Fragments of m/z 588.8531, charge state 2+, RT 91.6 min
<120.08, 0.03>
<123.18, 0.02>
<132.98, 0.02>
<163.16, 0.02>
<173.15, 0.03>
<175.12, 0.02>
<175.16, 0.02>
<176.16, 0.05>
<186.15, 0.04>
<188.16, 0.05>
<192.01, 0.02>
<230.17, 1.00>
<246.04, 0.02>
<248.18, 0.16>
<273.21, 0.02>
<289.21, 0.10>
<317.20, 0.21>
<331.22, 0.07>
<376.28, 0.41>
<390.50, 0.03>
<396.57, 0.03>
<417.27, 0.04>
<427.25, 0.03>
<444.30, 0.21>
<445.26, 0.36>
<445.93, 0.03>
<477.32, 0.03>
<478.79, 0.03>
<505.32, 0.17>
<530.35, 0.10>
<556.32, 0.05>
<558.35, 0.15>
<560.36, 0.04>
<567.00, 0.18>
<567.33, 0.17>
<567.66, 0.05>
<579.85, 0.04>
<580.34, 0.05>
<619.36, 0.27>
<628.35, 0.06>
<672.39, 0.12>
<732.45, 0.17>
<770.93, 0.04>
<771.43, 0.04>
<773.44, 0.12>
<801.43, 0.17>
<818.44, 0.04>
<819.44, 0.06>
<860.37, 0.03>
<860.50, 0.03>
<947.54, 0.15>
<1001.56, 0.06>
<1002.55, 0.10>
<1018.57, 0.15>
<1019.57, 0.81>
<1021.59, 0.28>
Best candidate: (tmt)-SGAINEK(tmt), highly likely, 95%
Modifications: a TMT 6/10/11-plex tag on the N-terminus and a TMT 6/10/11-plex tag on K7
Molecular formula: C45[13C]8H91N11[15N]2O16
Intensity explained: 52%
Cleavages seen: 5 of 6
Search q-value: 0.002
From protein: TBC1 domain family member 9 (TBC1D9, Q6ZT07)
Protein positions: 529-535
Organism: Homo sapiens
Cleavage: one end was not made by the enzyme
Order not shown by the fragments: G2-A3
Annotation: 230.17 cleaved tag; 376.28 y1; 445.26 b3; 619.36 y3; 317.20 b1; 732.45 y4; 505.32 y2; 801.43 b6; 558.35 b4; 773.44 a6; 672.39 b5; 530.35 a4; 289.21 a1; 580.34 parent-NH3 2+; 579.85 parent-H2O 2+; 417.27 a3; 427.25 b3-H2O; 860.50 y6

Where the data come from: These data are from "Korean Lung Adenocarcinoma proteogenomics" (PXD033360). The sample was obtained from Homo sapiens. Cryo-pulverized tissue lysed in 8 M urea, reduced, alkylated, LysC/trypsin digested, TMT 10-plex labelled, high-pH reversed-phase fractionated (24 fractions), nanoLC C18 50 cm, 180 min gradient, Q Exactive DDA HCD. Recorded for this sample: material: lung tissue; clinical group: never-smoker lung adenocarcinoma without EGFR or ALK alteration; extract: tryptic peptides, high-pH reversed-phase fraction, global proteome; fraction: 15. For digestion, trypsin was used. Fragmentation: HCD; instrument: Q Exactive.